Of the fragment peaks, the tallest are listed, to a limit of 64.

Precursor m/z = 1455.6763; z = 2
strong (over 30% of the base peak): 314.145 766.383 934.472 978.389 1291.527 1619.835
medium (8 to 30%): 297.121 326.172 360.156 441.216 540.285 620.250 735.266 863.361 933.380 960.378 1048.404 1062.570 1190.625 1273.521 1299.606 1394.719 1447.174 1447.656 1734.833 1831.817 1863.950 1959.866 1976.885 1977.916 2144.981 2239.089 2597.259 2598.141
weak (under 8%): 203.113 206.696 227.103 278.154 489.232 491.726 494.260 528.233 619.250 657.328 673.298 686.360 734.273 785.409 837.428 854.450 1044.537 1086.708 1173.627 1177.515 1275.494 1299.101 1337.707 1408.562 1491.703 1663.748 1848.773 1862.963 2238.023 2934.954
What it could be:
  NAQPFDMEDKDPQGFQKPAPEVYMK | 99%
PTMs: none; Formula: C129H192N32O41S2; Intensity explained: 73%; Protein match: Mitochondrial ribosomal protein S18 (LtaPh_3623400, A0A640KWC9); Species: Leishmania tarentolae; Observed mass: 2909.338 Da
Assigned peaks: int PE at 227.103 | y2 at 278.154 | b3-NH3 at 297.121 | b3 at 314.145 | int PEV at 326.172 | int PFD at 360.156 | y3 at 441.216 | int PEVY at 489.232 | int PAPEV at 494.260 | y4 at 540.285 | int PAPEVY at 657.328 | b6 at 673.298 | int PQGFQK at 686.360 | int PFDMED at 735.266 | y6 at 766.383 | y7 at 837.428 | b8 at 933.380 | y8 at 934.472 | b9 at 1048.404 | y9 at 1062.570 | b21-NH3 2+ at 1177.515 | y10 at 1190.625 | b11-H2O at 1273.521 | b11 at 1291.527 | y22 2+ at 1299.101 | y22 2+ 13C at 1299.606 | y11 at 1337.707 | y12 at 1394.719 | precursor-NH3 2+ at 1447.174 | y14 at 1619.835 | y15 at 1734.833 | b16 at 1848.773 | y16 at 1862.963 | b17-NH3 at 1959.866 | b17 at 1976.885 | b19 at 2144.981 | y19 at 2238.023

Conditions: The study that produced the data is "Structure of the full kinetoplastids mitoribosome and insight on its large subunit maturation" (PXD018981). Organisms in this study: Leishmania tarentolae and Trypanosoma cruzi cruzi. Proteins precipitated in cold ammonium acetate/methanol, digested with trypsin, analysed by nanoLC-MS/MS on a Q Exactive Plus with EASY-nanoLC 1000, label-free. The proteins were cleaved with trypsin. The experiment used HCD for fragmentation.